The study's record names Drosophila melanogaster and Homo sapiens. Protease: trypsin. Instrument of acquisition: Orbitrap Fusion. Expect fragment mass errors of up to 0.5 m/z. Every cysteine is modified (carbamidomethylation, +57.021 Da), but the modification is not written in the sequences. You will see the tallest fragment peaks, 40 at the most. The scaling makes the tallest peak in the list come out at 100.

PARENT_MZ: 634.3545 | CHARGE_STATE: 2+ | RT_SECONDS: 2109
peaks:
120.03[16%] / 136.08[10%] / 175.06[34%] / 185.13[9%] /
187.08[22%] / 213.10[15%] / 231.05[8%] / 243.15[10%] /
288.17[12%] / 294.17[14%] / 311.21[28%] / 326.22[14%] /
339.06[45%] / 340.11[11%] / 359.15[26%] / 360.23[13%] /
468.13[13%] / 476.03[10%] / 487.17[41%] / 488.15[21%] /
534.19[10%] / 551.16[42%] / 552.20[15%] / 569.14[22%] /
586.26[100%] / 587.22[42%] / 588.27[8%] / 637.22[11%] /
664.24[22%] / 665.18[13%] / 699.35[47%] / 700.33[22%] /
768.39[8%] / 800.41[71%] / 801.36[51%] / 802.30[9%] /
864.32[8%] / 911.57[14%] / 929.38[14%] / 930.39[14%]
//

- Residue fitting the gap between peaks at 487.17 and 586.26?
  The two peaks differ by 99.09; this matches valine (V), residue mass 99.07.

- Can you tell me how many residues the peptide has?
  Residues: 11.

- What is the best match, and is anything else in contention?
  [Gln->pyro-Glu]-QNLETIVQAIR
Reliability: 99%

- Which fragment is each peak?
  175.06 is y1; 288.17 is y2; 359.15 is y3; 487.17 is y4; 586.26 is y5; 699.35 is y6; 800.41 is y7; 929.38 is y8; 339.06 is b3; 468.13 is b4; 569.14 is b5; 551.16 is b5-H2O; 664.24 is b6-H2O; 311.21 is a3; 552.20 is b5-H2O 13C; 587.22 is y5 13C; 700.33 is y6 13C